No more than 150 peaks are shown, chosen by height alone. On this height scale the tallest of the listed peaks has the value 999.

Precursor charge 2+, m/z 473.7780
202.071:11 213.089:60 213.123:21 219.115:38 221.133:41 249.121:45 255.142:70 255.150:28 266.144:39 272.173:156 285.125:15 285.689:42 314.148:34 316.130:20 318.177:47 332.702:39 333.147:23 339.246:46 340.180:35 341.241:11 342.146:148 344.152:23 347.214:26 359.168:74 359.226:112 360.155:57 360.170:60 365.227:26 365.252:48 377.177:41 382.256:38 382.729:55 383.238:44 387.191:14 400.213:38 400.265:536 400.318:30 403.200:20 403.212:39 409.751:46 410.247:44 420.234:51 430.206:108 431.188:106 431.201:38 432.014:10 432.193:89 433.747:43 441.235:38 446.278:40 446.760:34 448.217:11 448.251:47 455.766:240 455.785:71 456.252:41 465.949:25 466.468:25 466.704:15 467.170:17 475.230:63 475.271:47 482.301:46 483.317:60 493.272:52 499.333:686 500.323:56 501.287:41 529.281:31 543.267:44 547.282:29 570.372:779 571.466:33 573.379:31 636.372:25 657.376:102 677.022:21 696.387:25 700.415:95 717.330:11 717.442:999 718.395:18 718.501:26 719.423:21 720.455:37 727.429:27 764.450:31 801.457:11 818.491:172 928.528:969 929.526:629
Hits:
#1 QTFAVKPR (almost certain)
Monoisotopic mass: 945.5396 Da; Bond coverage: 6 of 7; Protein: Methyltransferase (CCNA_00554, A0A0H3C5R0); Organism: Caulobacter vibrioides
Fragment assignments: 213.09 b2-NH3+, 249.12 int TF, 255.14 y2-NH3+, 272.17 y2+, 285.69 y5++, 359.17 b3-H2O+, 359.23 y6++, 360.16 b3-NH3+, 377.18 b3+, 382.26 y3-H2O+, 383.24 y3-NH3+, 400.27 y3+, 409.75 y7++, 430.21 b4-H2O+, 431.19 b4-NH3+, 446.28 int FAVK, 448.22 b4+, 482.30 y4-NH3+, 499.33 y4+, 529.28 b5-H2O+, 547.28 b5+, 570.37 y5+, 657.38 b6-H2O+, 700.42 y6-NH3+, 717.44 y6+, 801.46 y7-NH3+, 818.49 y7+

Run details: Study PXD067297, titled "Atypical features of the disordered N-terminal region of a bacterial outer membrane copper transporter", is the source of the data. Sample from Caulobacter vibrioides NA1000. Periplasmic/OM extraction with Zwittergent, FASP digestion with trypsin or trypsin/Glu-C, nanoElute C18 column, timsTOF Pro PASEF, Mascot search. Enzymatic digestion was performed using trypsin. Instrument of acquisition: timsTOF Pro.